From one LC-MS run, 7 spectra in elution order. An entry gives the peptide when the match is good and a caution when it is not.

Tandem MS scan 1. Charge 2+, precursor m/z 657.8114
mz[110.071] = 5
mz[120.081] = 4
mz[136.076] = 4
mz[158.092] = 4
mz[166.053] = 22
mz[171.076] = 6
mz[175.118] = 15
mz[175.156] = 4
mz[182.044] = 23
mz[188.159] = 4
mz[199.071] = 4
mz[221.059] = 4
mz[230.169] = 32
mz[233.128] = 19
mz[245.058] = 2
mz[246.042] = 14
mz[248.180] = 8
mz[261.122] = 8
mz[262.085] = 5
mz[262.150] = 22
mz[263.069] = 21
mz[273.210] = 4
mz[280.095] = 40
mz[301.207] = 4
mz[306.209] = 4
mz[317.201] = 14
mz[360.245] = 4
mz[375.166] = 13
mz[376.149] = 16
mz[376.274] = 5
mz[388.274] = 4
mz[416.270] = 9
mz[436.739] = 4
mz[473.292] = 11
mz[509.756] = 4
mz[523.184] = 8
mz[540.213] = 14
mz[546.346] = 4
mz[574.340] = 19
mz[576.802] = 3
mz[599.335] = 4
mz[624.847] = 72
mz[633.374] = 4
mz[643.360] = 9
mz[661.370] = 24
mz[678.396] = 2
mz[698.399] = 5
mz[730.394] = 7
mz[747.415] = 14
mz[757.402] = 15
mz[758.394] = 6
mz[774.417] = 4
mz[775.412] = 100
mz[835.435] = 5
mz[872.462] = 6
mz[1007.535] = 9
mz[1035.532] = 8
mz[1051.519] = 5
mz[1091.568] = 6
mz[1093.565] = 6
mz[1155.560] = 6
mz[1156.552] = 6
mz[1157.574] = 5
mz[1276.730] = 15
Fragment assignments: 136.076 = immonium Y, 166.053 = y1, 230.169 = cleaved tag, 233.128 = internal PY-CO, 261.122 = internal PY, 262.085 = y2-H2O, 263.069 = y2-NH3, 280.095 = y2, 317.201 = b1, 375.166 = internal NPY, 388.274 = a2, 416.270 = b2, 473.292 = b3, 523.184 = y4-NH3, 540.213 = y4, 546.346 = a4, 574.340 = b4, 633.374 = a5, 643.360 = b5-H2O, 661.370 = b5, 747.415 = a6, 757.402 = b6-H2O, 775.412 = b6, 872.462 = b7, 1007.535 = a8, 1035.532 = b8
Peptide: [TMT6plex]-SVGTSNPYNM[Oxidation]
Reliability: 0.99
Molecular formula: C52[13C]4H88N13[15N]O20S
Mass error: -3.2 ppm
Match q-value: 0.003
Order not shown by the fragments: none

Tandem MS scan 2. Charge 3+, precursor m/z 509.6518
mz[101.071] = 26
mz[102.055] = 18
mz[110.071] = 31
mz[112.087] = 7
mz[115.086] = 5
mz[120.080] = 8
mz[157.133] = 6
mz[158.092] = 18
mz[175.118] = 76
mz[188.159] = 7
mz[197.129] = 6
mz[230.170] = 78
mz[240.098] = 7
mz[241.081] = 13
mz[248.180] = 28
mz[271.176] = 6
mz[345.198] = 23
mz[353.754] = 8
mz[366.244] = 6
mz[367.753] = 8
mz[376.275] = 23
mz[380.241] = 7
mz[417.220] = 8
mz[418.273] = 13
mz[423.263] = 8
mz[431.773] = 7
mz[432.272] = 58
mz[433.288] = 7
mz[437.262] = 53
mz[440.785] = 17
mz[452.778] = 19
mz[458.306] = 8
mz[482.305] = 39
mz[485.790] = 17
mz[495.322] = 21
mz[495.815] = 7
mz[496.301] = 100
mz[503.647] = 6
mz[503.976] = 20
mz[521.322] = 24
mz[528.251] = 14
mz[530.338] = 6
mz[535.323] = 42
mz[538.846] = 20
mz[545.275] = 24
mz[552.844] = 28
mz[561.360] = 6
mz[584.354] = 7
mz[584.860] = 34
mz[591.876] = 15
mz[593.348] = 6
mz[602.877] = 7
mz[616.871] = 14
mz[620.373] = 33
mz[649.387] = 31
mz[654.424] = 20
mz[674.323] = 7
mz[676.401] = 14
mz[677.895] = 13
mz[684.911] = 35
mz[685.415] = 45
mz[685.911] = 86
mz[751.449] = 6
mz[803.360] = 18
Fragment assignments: 112.087 = immonium R-NH3, 158.092 = y1-NH3, 175.118 = y1, 230.170 = cleaved tag, 271.176 = y2-NH3, 380.241 = b2^2, 437.262 = b3^2, 458.306 = y4, 485.790 = b4^2, 503.647 = prec-H2O^3, 503.976 = prec-NH3^3, 535.323 = b5^2, 584.860 = b6^2, 620.373 = b7^2, 654.424 = y6, 751.449 = y7-NH3
Peptide: [TMT6plex]-D[Carbamidomethyl]K[TMT6plex]NPVVALR
Reliability: 0.70

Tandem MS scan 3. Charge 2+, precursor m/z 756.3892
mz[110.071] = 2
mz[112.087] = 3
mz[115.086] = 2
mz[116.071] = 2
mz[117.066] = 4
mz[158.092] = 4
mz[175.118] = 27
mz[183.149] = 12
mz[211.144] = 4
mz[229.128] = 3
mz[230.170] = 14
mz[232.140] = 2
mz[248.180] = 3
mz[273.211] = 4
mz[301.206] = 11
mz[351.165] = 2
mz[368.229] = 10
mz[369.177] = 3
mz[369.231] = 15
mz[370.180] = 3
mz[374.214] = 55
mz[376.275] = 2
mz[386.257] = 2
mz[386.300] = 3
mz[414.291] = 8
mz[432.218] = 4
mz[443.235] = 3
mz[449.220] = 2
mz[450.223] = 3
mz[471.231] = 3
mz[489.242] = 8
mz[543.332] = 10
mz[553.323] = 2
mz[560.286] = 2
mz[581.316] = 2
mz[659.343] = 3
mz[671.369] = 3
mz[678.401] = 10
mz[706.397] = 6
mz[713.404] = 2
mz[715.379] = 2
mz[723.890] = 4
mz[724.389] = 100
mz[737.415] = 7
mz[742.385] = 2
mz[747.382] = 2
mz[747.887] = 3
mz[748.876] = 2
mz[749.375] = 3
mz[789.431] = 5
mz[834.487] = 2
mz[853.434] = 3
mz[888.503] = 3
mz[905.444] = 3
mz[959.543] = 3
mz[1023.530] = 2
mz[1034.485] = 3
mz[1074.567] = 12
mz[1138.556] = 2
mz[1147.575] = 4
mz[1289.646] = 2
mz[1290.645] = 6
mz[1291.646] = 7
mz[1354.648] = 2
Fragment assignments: 112.087 = immonium R-NH3, 158.092 = y1-NH3, 175.118 = y1, 229.128 = y2-NH3, 230.170 = cleaved tag, 273.211 = a1, 301.206 = b1, 374.214 = y4, 386.300 = a2, 414.291 = b2, 489.242 = y5, 543.332 = b3, 560.286 = y6, 659.343 = y7, 678.401 = a4, 706.397 = b4, 724.389 = prec-CH4SO^2, 742.385 = y8-CH4SO, 747.382 = prec-H2O^2, 747.887 = prec-H2O^2 iso1, 789.431 = b5-CH4SO, 853.434 = b5, 888.503 = b6-CH4SO, 905.444 = y9-CH4SO, 959.543 = b7-CH4SO, 1023.530 = b7, 1034.485 = y10-CH4SO, 1074.567 = b8-CH4SO, 1138.556 = b8, 1147.575 = y11-CH4SO
Peptide: [TMT6plex]-AIEYM[Oxidation]VAN[Deamidated]GAAR
Reliability: 0.99
Molecular formula: C62[13C]4H107N16[15N]O21S
Mass error: -0.9 ppm
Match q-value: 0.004
Order not shown by the fragments: G9-A11

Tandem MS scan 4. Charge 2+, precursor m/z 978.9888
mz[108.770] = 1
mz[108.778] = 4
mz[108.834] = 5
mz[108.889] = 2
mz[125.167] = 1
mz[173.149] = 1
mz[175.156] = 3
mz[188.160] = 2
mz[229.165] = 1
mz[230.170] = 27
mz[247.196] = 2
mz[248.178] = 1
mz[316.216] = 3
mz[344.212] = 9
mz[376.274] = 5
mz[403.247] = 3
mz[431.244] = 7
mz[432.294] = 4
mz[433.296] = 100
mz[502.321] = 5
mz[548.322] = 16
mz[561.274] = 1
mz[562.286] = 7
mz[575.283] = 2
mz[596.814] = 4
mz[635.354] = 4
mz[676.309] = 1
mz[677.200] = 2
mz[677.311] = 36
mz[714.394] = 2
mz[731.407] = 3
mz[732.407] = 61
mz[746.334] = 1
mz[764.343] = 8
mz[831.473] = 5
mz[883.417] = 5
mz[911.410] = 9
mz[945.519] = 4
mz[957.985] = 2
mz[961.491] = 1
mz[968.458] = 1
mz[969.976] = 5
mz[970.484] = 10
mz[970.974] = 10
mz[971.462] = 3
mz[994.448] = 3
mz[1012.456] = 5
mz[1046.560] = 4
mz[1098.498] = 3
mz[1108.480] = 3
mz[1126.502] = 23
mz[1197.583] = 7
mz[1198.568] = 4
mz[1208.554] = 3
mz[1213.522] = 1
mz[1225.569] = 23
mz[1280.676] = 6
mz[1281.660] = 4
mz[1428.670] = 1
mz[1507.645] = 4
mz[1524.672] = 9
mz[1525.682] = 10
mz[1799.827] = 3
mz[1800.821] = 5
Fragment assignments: 230.170 = cleaved tag, 316.216 = a1, 344.212 = b1, 376.274 = y1, 403.247 = a2, 431.244 = b2, 433.296 = y2, 548.322 = y3, 562.286 = b3, 635.354 = y4, 677.311 = b4, 714.394 = y5-H2O, 732.407 = y5, 746.334 = b5-H2O, 764.343 = b5, 831.473 = y6, 883.417 = a6, 911.410 = b6, 945.519 = y7, 969.976 = prec-H2O^2, 970.484 = prec-H2O^2 iso1, 994.448 = b7-H2O, 1012.456 = b7, 1046.560 = y8, 1098.498 = a8, 1108.480 = b8-H2O, 1126.502 = b8, 1225.569 = b9, 1280.676 = y10, 1507.645 = b12-NH3, 1524.672 = b12, 1525.682 = b12 iso1
Peptide: [TMT6plex]-NSMDSFTNVPSN[Deamidated]GK[TMT6plex]
Reliability: 0.99
Molecular formula: C77[13C]8H135N19[15N]2O29S
Mass error: -1.7 ppm
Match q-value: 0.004
Order not shown by the fragments: none

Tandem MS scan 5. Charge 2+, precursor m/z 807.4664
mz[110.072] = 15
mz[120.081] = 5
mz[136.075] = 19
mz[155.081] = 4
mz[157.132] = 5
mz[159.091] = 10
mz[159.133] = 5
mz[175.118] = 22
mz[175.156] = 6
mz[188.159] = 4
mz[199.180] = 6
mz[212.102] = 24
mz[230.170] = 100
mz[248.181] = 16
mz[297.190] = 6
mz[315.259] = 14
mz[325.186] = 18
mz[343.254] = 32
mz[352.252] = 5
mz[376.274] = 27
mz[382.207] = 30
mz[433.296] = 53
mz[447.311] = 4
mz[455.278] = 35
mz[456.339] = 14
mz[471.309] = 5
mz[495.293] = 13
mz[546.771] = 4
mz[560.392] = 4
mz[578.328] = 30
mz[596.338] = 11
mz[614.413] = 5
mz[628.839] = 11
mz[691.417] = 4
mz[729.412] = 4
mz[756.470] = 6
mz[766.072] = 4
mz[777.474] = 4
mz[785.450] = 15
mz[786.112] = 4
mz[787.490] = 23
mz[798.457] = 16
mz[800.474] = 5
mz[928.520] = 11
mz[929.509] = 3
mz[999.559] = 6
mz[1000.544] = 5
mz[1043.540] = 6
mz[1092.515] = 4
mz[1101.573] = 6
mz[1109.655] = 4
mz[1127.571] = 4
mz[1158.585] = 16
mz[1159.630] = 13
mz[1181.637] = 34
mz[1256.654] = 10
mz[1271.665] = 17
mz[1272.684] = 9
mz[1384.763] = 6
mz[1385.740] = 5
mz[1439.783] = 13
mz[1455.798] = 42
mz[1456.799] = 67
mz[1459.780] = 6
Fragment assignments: 136.075 = immonium Y, 230.170 = cleaved tag, 315.259 = a1, 343.254 = b1, 376.274 = y1, 433.296 = y2, 456.339 = b2, 614.413 = b4, 777.474 = b5, 798.457 = prec-H2O^2, 1000.544 = y7, 1101.573 = y8, 1158.585 = y9, 1181.637 = b9, 1271.665 = y10
Peptide: [TMT6plex]-LLGTYVAPDGK[TMT6plex] + a sodium ion in place of a proton (+21.982 Da) (site open)
Reliability: 0.90

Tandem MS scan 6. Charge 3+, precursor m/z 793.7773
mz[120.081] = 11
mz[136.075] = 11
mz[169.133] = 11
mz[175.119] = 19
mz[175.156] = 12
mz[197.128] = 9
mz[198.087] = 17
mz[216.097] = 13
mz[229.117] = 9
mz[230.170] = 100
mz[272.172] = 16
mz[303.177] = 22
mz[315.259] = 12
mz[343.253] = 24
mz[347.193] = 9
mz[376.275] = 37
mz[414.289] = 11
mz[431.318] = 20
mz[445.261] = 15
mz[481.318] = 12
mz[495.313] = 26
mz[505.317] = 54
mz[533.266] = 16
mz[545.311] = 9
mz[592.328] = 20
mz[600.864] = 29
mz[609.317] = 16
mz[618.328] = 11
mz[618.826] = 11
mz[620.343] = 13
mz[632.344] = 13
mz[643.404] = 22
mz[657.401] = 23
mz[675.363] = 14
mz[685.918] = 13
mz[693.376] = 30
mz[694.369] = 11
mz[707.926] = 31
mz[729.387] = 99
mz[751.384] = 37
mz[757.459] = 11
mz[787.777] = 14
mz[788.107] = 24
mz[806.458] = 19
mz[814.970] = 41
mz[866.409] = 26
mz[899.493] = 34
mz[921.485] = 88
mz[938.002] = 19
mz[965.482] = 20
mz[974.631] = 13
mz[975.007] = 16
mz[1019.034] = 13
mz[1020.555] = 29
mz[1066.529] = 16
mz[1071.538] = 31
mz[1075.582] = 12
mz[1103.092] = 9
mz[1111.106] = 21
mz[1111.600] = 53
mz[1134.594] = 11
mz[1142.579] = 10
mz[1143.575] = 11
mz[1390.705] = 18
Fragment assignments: 230.170 = cleaved tag, 315.259 = a1, 343.253 = b1, 376.275 = y1, 414.289 = b2, 495.313 = b4^2, 505.317 = y2, 600.864 = b6^2, 620.343 = y3, 657.401 = b7^2, 707.926 = b8^2, 751.384 = y4, 757.459 = b9^2, 787.777 = prec-H2O^3, 788.107 = prec-NH3^3, 806.458 = b10-NH3^2, 814.970 = b10^2, 866.409 = y5, 938.002 = b12^2, 965.482 = y6, 975.007 = y12-NH3^2, 1019.034 = y13^2, 1066.529 = y7, 1390.705 = y10
Peptide: [TMT6plex]-LAW[Dioxidation]K[TMT6plex]PNLTVDMDEK[TMT6plex]
Reliability: 0.90
Molecular formula: C98[13C]12H178N21[15N]3O31S
Mass error: -1.0 ppm
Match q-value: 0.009
Order not shown by the fragments: W3-K4, P5-N6

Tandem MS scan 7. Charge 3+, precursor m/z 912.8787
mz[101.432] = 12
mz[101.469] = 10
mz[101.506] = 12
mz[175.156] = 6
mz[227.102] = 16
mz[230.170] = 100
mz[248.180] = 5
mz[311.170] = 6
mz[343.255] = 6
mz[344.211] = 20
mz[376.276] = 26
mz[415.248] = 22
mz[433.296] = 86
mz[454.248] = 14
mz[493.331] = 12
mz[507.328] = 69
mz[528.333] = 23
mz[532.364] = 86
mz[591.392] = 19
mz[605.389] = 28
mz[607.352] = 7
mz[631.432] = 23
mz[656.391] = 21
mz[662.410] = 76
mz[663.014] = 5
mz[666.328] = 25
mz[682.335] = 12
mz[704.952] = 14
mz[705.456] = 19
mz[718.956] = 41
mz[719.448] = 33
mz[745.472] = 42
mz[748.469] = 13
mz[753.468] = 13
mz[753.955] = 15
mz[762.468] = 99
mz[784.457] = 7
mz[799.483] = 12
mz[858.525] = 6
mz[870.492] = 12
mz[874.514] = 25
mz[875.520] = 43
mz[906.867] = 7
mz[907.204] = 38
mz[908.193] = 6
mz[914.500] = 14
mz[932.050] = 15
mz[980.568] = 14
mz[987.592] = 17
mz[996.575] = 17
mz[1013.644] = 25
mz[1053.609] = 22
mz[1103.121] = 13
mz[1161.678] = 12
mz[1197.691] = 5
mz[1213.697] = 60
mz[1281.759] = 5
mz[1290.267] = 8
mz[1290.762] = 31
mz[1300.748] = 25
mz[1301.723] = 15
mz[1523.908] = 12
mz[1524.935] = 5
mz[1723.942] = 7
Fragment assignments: 227.102 = internal PE, 230.170 = cleaved tag, 311.170 = internal PVN, 344.211 = b1, 376.276 = y1, 415.248 = b2, 433.296 = y2, 507.328 = b5^2, 528.333 = b3, 532.364 = y3, 605.389 = b7^2, 607.352 = y9^2, 631.432 = y4, 656.391 = b4, 662.410 = b8^2, 682.335 = internal PELENV, 718.956 = b9^2, 745.472 = y5, 753.468 = b10-H2O^2, 753.955 = b10-NH3^2, 762.468 = b10^2, 874.514 = y6, 875.520 = b12^2, 906.867 = prec-H2O^3, 907.204 = prec-NH3^3, 932.050 = b13^2, 987.592 = y7, 996.575 = b14^2, 1013.644 = b5, 1053.609 = b15^2, 1103.121 = b16^2, 1161.678 = y17^2, 1213.697 = y9, 1300.748 = y10, 1523.908 = b10
Peptide: [TMT6plex]-NALQK[TMT6plex]PVNLSPELENVVGK[TMT6plex]
Reliability: 0.99
Molecular formula: C114[13C]12H213N28[15N]3O35
Mass error: -0.4 ppm
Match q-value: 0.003
Order not shown by the fragments: P6-V7, P11-E12

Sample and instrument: The origin of the sample is Qipengyuania flava. Experimental condition: strain: 21-3; genome: CP032228; material: cells; genotype: wild type; medium: 2216E marine broth in artificial seawater. The proteins underwent trypsin digestion. Run on Q Exactive Plus, fragmented with HCD.